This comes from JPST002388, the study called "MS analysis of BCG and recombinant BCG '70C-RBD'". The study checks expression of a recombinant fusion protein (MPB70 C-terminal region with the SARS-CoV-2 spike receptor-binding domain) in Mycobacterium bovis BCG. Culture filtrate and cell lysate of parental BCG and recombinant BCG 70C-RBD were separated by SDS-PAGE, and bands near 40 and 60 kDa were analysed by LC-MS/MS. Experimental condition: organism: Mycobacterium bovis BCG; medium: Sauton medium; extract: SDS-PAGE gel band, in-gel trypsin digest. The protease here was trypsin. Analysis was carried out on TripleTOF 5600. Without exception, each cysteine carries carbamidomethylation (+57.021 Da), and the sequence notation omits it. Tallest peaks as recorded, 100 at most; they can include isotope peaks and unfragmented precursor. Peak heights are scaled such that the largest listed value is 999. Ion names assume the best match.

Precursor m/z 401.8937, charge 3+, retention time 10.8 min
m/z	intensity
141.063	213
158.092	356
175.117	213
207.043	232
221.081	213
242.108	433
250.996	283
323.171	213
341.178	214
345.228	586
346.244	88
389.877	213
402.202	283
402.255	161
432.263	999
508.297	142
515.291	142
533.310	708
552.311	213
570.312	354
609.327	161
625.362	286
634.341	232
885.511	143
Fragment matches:
m/z 175.117: y1
m/z 345.228: y3
m/z 432.263: y4
m/z 533.310: y5
m/z 634.341: y6
m/z 515.291: b11++
m/z 158.092: y1-NH3
m/z 552.311: b6-H2O
Call: KPGSVTTTSAVR, fairly high
Molecular formula: C50H90N16O18
Cleavages seen: 5 of 11
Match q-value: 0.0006
Order not fixed by the main ion series: K1-T6, A10-V11